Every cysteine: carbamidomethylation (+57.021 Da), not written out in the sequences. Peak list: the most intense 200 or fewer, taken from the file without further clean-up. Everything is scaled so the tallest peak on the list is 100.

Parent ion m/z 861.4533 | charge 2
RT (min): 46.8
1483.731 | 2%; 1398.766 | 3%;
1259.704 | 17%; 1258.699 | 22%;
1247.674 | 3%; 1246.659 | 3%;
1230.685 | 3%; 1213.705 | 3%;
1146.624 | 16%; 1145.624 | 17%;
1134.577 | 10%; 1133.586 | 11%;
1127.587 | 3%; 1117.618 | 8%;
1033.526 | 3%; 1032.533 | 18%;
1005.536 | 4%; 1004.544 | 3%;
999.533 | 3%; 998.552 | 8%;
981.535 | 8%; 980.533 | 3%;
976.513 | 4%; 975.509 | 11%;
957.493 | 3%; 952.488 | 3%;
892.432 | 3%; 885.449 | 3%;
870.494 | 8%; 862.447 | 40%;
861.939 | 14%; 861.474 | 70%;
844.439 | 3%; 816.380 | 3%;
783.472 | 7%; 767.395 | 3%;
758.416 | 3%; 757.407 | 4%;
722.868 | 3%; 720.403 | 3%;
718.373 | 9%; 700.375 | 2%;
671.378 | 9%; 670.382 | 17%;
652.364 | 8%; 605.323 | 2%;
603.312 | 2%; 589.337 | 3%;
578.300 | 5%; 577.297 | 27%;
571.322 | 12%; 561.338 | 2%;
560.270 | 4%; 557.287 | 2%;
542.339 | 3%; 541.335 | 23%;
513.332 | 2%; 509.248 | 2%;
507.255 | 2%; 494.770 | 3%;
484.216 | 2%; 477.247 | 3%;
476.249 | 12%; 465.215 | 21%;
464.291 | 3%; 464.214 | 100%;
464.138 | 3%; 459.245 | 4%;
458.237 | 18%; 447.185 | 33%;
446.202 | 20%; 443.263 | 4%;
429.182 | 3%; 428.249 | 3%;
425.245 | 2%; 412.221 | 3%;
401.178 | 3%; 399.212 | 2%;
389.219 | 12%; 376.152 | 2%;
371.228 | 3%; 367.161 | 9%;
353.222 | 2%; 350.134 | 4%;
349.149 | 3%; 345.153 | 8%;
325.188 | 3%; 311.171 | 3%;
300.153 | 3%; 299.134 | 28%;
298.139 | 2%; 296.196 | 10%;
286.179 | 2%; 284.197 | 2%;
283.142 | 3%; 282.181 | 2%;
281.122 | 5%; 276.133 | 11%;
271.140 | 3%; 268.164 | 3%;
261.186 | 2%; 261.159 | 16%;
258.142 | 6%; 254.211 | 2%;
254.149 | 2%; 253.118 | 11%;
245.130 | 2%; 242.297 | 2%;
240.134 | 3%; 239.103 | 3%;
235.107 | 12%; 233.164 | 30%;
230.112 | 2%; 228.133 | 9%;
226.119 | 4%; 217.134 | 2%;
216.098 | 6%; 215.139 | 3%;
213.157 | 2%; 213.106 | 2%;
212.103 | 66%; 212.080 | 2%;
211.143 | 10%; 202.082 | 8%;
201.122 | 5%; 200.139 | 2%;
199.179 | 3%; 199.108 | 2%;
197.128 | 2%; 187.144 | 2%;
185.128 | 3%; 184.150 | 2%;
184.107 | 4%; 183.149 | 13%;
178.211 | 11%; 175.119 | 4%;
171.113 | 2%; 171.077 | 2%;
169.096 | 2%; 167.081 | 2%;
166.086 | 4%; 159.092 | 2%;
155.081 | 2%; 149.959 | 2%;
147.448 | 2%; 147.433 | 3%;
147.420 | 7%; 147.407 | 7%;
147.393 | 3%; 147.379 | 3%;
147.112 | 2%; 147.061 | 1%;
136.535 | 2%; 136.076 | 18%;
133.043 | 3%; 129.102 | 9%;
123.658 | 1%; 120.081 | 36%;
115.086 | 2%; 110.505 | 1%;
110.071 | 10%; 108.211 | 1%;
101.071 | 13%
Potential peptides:
1) LFQSIEKEGILPNSF (0.90)
PTMs: none
Theoretical neutral mass: 1720.9036 Da
Bond coverage: 12 of 14
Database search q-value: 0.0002
Measured neutral mass: 1720.892 Da
Order not shown by the fragments: L1-F2, K7-E8
Matched peaks: 101.071 = immonium Q, 120.081 = immonium F, 166.086 = y1, 171.113 = int. GI, 183.149 = int. LP-CO, 184.107 = int. PN-CO, 184.150 = int. LP-CO isotope, 201.122 = int. SI, 202.082 = int. NS, 211.143 = int. LP, 212.103 = int. PN, 213.106 = int. PN isotope, 216.098 = int. QS, 233.164 = a2, 235.107 = y2-H2O, 240.134 = int. EK-H2O, 253.118 = y2, 258.142 = int. EK, 261.159 = b2, 276.133 = int. FQ, 281.122 = int. PNS-H2O, 284.197 = int. GIL, 299.134 = int. PNS, 300.153 = int. EGI, 325.188 = int. LPN, 349.149 = y3-H2O, 350.134 = y3-NH3, 353.222 = int. IEK-H2O, 367.161 = y3, 371.228 = int. IEK, 389.219 = b3, 412.221 = int. LPNS, 428.249 = int. KEGI, 446.202 = y4-H2O, 447.185 = y4-NH3, 458.237 = b4-H2O, 459.245 = b4-H2O isotope, 464.214 = y4, 465.215 = y4 isotope, 476.249 = b4, 477.247 = b4 isotope, 560.270 = y5-NH3, 561.338 = a5, 571.322 = b5-H2O, 577.297 = y5, 578.300 = y5 isotope, 589.337 = b5, 718.373 = b6, 722.868 = y13-NH3++, 957.493 = b8-H2O, 975.509 = b8, 976.513 = b8 isotope, 1004.544 = y9, 1005.536 = y9 isotope, 1032.533 = b9, 1033.526 = b9 isotope, 1117.618 = a10, 1133.586 = y10, 1134.577 = y10 isotope, 1145.624 = b10, 1146.624 = b10 isotope, 1246.659 = y11, 1247.674 = y11 isotope, 1258.699 = b11, 1259.704 = b11 isotope

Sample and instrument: The sample: run type: standard; material: synthetic tryptic peptide pool. The measurements used Orbitrap Fusion ETD as the mass spectrometer and HCD for fragmentation. Source: synthetic peptides.